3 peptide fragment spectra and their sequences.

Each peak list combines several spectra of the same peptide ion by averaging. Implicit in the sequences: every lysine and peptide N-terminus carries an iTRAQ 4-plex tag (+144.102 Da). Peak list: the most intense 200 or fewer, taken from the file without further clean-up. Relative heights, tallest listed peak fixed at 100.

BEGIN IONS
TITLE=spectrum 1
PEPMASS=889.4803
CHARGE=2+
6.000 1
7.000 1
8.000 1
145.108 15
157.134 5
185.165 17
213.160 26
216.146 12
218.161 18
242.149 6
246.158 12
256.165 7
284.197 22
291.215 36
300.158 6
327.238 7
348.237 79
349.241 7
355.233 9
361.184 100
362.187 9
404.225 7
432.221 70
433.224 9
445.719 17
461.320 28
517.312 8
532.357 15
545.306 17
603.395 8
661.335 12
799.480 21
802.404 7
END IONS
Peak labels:
m/z 291.215: y1 +K
m/z 348.237: y2 +G
m/z 461.320: y3 +I
m/z 532.357: y4 +A
m/z 603.395: y5 +A
m/z 246.158: b1 +T
m/z 361.184: b2 +D
m/z 432.221: b3 +A
m/z 545.306: b4 +L
m/z 802.404: b7 +DAA
m/z 218.161: a1
m/z 404.225: a3
m/z 517.312: a4
m/z 242.149: internal-AIG
m/z 256.165: internal-AAI
m/z 300.158: internal-DAL
m/z 145.108: intact tag
m/z 349.241: y2 isotope
m/z 362.187: b2 isotope
m/z 433.224: b3 isotope
Candidate: TDALDAAGNTTAAIGK
Assignment confidence: confident
Share of listed intensity explained: 76% | Cleavages seen: 10 of 15 | Source protein: Pyrophosphate-energized vacuolar membrane proton pump 1 (AVP1, P31414)

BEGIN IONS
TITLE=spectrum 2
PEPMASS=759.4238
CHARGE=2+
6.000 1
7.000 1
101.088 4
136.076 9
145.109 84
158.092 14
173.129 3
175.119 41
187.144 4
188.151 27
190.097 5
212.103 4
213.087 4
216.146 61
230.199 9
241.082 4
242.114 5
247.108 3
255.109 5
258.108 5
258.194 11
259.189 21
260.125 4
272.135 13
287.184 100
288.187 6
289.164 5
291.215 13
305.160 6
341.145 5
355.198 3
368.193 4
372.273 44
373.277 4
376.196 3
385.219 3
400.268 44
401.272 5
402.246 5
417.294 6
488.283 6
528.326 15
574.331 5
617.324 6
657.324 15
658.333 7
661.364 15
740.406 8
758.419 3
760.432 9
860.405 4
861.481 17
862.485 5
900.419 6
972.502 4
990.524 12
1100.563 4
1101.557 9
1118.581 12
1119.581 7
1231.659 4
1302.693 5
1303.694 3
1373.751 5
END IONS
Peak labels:
m/z 175.119: y1 +R
m/z 289.164: y2 +N
m/z 402.246: y3 +L
m/z 574.331: y5 +AT
m/z 661.364: y6 +S
m/z 861.481: y8 +TV
m/z 990.524: y9 +E
m/z 1118.581: y10 +Q
m/z 1231.659: y11 +I
m/z 1302.693: y12 +A
m/z 216.146: b1 +A
m/z 287.184: b2 +A
m/z 400.268: b3 +I
m/z 528.326: b4 +Q
m/z 158.092: y1-NH3
m/z 272.135: y2-NH3
m/z 385.219: y3-NH3
m/z 1100.563: y10-H2O
m/z 1101.557: y10-NH3
m/z 740.406: b6-H2O
m/z 188.151: a1
m/z 259.189: a2
m/z 372.273: a3
m/z 242.114: internal-SAT-H2O
m/z 258.108: internal-QE
m/z 260.125: internal-SAT
m/z 145.109: intact tag
m/z 288.187: b2 isotope
m/z 373.277: a3 isotope
m/z 401.272: b3 isotope
m/z 862.485: y8 isotope
m/z 1119.581: y10 isotope
m/z 1303.694: y12 isotope
Candidate: AAIQETVSATLNR
Assignment confidence: confident
Share of listed intensity explained: 78% | Cleavages seen: 10 of 12 | Source protein: Photosystem II stability/assembly factor HCF136, chloroplastic (HCF136, O82660)

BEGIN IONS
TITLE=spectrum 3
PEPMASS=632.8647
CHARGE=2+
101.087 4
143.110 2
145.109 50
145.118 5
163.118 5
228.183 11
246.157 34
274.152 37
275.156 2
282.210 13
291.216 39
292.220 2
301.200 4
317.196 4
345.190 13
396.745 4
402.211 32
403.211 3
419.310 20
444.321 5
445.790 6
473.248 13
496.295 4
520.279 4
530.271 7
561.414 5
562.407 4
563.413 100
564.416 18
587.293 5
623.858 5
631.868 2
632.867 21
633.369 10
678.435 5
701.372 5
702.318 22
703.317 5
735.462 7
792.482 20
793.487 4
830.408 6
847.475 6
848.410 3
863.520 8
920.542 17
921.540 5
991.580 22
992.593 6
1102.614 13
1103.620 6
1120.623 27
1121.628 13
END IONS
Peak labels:
m/z 291.216: y1 +K
m/z 563.413: y2 +K
m/z 678.435: y3 +D
m/z 735.462: y4 +G
m/z 792.482: y5 +G
m/z 396.745: y5++
m/z 863.520: y6 +A
m/z 920.542: y7 +G
m/z 991.580: y8 +A
m/z 496.295: y8++
m/z 274.152: b1 +E
m/z 345.190: b2 +A
m/z 402.211: b3 +G
m/z 473.248: b4 +A
m/z 530.271: b5 +G
m/z 587.293: b6 +G
m/z 702.318: b7 +D
m/z 246.157: a1
m/z 317.196: a2
m/z 623.858: p-H2O++
m/z 632.867: p++
m/z 145.109: intact tag
m/z 275.156: b1 isotope
m/z 292.220: y1 isotope
m/z 403.211: b3 isotope
m/z 564.416: y2 isotope
m/z 633.369: p++ isotope
m/z 703.317: b7 isotope
m/z 793.487: y5 isotope
m/z 921.540: y7 isotope
m/z 992.593: y8 isotope
Candidate: EAGAGGDKK
Assignment confidence: confident
Share of listed intensity explained: 75% | Cleavages seen: 8 of 8

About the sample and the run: The sample comes from Arabidopsis thaliana. Fragmentation: HCD.